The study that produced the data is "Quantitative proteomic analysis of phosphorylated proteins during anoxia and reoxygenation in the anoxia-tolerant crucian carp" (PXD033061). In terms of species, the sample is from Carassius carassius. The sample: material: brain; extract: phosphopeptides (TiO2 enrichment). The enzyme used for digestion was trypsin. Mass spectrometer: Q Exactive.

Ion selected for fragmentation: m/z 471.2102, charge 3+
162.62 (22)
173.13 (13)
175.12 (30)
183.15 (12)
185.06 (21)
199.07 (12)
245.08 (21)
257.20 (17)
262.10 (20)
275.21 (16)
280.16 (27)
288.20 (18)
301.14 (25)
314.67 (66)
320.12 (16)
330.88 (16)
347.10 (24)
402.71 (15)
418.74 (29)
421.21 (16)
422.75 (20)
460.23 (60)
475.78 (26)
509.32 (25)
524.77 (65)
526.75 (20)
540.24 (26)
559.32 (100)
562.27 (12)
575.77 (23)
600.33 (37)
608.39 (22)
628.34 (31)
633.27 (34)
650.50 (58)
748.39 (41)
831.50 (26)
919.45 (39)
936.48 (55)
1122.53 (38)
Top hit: KKN[Deamidated]DIFGDC[Carbamidomethyl]ADQ, 0.95
Chemical formula: C58H90N16O23S
Theoretical neutral mass: 1410.6085 Da
Mass error: +0.2 ppm
Explained intensity: 26%
Cleavages seen: 7 of 11
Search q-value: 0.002
Source protein: Rab GDP dissociation inhibitor (LOC113067954, A0A6P6MJN0)
Precursor neutral mass: 1410.609 Da
Matched peaks: y2 (262.10), b2 (257.20), b5 (600.33), b7^2+ (402.71), b8 (919.45), b8^2+ (460.23), b9^2+ (540.24), b11^2+ (633.27), y2-NH3 (245.08), internal FGD (320.12), internal DC[Carbamidomethyl]A (347.10)